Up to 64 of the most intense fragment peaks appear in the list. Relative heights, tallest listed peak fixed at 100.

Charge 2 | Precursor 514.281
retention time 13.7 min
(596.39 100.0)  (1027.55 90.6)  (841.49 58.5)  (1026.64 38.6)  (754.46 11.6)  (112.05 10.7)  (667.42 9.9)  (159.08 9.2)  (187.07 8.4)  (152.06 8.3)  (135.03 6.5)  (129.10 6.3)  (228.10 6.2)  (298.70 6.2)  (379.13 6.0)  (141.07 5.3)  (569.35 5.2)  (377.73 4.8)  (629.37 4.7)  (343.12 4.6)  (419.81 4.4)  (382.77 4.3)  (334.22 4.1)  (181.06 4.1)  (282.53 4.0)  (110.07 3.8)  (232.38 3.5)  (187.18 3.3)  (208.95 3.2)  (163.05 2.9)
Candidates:
#1 GESSAPPRKV (confidence 90%)
PTMs: none | Matched intensity: 70% | Backbone bonds with an ion: 4 of 9 | Protein: DET1- and DDB1-associated protein 1 (DDA1, Q9BW61) | Species: Homo sapiens | Precursor neutral mass: 1026.547 Da
Fragment annotation:
(596.39 100.0) [y5]  (1027.55 90.6) [parent]  (841.49 58.5) [y8]  (1026.64 38.6) [none]  (754.46 11.6) [y7]  (112.05 10.7) [none]  (667.42 9.9) [y6]  (159.08 9.2) [a2]  (187.07 8.4) [b2]  (152.06 8.3) [none]  (135.03 6.5) [none]  (129.10 6.3) [none]  (228.10 6.2) [none]  (298.70 6.2) [y5^2]  (379.13 6.0) [none]  (141.07 5.3) [none]  (569.35 5.2) [none]  (377.73 4.8) [y7^2]  (629.37 4.7) [none]  (343.12 4.6) [b4-H2O]  (419.81 4.4) [none]  (382.77 4.3) [none]  (334.22 4.1) [y6^2]  (181.06 4.1) [none]  (282.53 4.0) [none]  (110.07 3.8) [none]  (232.38 3.5) [none]  (187.18 3.3) [none]  (208.95 3.2) [none]  (163.05 2.9) [none]

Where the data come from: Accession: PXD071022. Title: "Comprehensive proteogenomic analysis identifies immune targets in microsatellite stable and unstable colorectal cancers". Material from Homo sapiens was analysed. Sample details: material: primary tumor tissue (large intestine); clinical group: mucinous adenocarcinoma; extract: HLA class I peptides (W6/32 immunoprecipitation). The workflow contained no protease digestion step. Measurements were performed with Orbitrap Ascend as the instrument.